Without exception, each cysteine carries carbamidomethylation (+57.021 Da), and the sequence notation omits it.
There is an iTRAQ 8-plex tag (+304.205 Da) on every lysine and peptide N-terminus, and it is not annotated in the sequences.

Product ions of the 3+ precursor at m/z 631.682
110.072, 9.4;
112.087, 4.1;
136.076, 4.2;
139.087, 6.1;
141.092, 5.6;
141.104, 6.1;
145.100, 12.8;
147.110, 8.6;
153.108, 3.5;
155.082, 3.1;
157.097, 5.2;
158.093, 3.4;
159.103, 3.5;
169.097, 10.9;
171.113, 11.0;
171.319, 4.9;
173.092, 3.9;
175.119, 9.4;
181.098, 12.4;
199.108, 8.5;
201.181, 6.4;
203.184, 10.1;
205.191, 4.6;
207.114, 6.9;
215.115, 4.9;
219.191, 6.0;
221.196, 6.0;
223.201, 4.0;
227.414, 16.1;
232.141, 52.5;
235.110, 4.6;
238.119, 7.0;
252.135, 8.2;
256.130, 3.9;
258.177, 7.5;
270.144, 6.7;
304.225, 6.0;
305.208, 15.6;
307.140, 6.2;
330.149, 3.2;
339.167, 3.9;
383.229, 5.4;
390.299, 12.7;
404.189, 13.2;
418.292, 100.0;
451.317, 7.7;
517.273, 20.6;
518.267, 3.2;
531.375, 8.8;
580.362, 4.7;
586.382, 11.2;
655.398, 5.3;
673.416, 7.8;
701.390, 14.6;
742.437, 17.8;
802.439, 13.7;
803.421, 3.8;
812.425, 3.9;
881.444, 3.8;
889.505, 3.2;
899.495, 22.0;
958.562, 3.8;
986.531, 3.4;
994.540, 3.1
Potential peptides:
1. LPASSFSPTALLGDGR - 99%
Modifications: only the fixed ones
Elemental formula: C77[13C]7H137N22[15N]O26
Theoretical neutral mass: 1892.0310 Da
Cleavages seen: 11 of 15
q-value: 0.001
Neutral mass: 1892.024 Da
Residues the ladder does not order: P2-A3, S5-F6, A10-L11, G13-D14
Assigned peaks: {"y1": 175.119, "y2": 232.141, "y4": 404.189, "y5": 517.273, "y7": 701.390, "y8": 802.439, "y9": 899.495, "y10": 986.531, "b1": 418.292, "b3": 586.382, "b4": 673.416, "b7": 994.540, "y1-NH3": 158.093, "y2-NH3": 215.115, "b4-H2O": 655.398, "b5-H2O": 742.437, "b6-H2O": 889.505, "a1": 390.299, "internal-TA-H2O": 155.082, "internal-PA": 169.097, "internal-LG": 171.113, "internal-TA": 173.092, "internal-PT-H2O": 181.098, "internal-PT": 199.108, "internal-SF-CO": 207.114, "internal-SF": 235.110, "internal-PAS-H2O": 238.119, "internal-PTA-H2O": 252.135, "internal-PAS": 256.130, "internal-PTA": 270.144, "internal-PTAL": 383.229, "immonium R-NH3": 112.087}

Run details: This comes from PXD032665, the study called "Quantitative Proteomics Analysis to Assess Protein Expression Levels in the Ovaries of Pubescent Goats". The sample was sourced from Capra hircus. Sample conditions: strain: Anhui white goat; material: ovary; itraq mix: prepubertal and pubertal ovaries. Digestion was done with trypsin. The measurements were made on Q Exactive HF.